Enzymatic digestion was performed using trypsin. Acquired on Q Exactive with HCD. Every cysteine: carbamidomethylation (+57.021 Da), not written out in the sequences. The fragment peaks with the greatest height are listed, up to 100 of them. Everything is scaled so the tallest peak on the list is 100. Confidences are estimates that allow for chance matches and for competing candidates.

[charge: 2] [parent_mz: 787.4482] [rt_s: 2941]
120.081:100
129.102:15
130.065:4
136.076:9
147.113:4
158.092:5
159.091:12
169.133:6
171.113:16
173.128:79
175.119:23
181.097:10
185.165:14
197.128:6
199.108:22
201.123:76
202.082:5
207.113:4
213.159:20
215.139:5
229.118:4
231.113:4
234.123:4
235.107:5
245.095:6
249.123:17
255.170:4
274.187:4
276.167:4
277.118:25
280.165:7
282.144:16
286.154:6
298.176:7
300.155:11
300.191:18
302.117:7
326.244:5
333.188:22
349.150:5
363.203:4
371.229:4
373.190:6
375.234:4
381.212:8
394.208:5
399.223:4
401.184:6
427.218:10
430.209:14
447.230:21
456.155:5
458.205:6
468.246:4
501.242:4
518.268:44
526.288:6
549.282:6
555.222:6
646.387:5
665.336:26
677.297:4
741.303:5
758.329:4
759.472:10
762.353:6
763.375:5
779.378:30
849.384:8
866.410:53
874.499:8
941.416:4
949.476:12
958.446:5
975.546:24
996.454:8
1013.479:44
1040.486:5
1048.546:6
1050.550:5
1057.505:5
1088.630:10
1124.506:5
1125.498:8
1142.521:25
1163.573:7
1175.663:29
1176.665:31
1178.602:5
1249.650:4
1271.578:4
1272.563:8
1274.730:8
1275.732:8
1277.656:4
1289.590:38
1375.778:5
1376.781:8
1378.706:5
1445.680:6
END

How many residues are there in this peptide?
15 residues.

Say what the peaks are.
{"y1": 175.119, "y3": 375.234, "y6": 646.387, "y7": 759.472, "y8": 874.499, "y9": 975.546, "y10": 1088.630, "y11": 1175.663, "y12": 1274.730, "y13": 1375.778, "b2": 199.108, "b3": 300.155, "b4": 399.223, "y1-NH3": 158.092, "b2-H2O": 181.097, "b3-H2O": 282.144, "b4-H2O": 381.212, "b5-H2O": 468.246, "a2": 171.113, "a4": 371.229, "y11 iso1": 1176.665, "y12 iso1": 1275.732, "y13 iso1": 1376.781}

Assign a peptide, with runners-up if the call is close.
TPTVSITDLTAVLSR
Posterior probability: 99%